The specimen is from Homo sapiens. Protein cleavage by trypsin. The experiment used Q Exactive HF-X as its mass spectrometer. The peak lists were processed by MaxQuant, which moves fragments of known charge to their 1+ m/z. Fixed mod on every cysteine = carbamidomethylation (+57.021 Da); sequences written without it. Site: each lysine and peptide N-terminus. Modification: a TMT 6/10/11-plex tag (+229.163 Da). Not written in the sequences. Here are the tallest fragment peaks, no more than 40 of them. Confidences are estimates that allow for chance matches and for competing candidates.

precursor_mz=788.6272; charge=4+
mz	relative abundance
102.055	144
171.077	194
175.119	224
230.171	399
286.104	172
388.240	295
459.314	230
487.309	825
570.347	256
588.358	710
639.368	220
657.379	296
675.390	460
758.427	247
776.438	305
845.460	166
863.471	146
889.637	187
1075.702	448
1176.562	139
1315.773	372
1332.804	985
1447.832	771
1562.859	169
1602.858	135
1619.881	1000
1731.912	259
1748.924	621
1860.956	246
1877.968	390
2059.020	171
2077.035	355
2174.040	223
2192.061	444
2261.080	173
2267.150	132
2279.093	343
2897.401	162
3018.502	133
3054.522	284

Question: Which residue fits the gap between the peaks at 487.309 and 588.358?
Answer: The peaks are 101.049 apart, matching threonine (T) with residue mass 101.048.

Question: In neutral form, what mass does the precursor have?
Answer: 3150.480 Da, which is the difference m/z − 1.00728 multiplied by 4.

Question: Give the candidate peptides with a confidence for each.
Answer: TGVTSTSDS[+79.9663]EEEGDDQEGEKKR
Match probability: 95%
Competing matches: nothing close

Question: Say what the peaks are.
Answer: imm E 102.055, y_1 175.119, intact tag 230.171, b_2 388.240, a_3 459.314, b_3 487.309, b_4-H2O 570.347, b_4 588.358, b_5-H2O 657.379, b_5 675.390, b_6-H2O 758.427, b_6 776.438, b_7-H2O 845.460, b_7 863.471, y_3 889.637, y_5 1075.702, b_10-H3PO4 1176.562, y_7-NH3 1315.773, y_7 1332.804, y_8 1447.832, y_9 1562.859, y_10-NH3 1602.858, y_10 1619.881, y_11-NH3 1731.912, y_11 1748.924, y_12-NH3 1860.956, y_12 1877.968